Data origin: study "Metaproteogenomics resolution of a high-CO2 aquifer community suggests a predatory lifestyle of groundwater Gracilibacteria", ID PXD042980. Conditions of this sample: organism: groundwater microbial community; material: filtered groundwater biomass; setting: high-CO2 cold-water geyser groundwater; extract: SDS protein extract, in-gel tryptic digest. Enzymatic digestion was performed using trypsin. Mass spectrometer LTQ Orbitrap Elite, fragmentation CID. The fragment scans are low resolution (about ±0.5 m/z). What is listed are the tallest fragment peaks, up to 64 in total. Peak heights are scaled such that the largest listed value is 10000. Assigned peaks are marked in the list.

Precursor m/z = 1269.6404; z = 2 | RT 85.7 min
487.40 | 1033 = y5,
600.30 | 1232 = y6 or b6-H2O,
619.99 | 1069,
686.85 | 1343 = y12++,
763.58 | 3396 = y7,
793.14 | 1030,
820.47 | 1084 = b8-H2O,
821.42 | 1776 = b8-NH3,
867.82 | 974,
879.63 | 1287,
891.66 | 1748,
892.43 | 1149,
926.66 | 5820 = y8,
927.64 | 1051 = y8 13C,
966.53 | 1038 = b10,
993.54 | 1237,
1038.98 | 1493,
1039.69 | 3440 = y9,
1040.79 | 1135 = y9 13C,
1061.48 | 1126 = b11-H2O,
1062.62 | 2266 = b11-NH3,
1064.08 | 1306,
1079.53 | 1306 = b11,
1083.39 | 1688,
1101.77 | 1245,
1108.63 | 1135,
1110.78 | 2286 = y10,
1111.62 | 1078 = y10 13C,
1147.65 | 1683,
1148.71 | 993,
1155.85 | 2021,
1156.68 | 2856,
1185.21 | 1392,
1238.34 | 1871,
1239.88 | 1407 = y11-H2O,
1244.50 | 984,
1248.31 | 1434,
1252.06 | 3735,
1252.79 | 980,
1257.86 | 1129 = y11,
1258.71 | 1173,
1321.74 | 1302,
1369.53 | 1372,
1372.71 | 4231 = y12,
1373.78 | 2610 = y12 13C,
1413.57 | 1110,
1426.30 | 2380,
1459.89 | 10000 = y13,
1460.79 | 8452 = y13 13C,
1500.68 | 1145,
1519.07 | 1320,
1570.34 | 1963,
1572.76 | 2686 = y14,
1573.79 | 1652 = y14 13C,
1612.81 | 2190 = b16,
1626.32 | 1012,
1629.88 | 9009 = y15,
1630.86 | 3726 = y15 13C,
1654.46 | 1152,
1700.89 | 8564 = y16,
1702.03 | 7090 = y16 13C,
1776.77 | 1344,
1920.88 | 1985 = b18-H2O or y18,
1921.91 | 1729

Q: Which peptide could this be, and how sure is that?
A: NLFAGDGYAGLSDFALYYIGGIIK, 90%

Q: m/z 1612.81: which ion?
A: Peak at m/z 1612.81, assigned b16: the first 16 residues (NLFAGDGYAGLSDFAL), charge 1+.

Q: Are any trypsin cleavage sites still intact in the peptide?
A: No missed cleavages.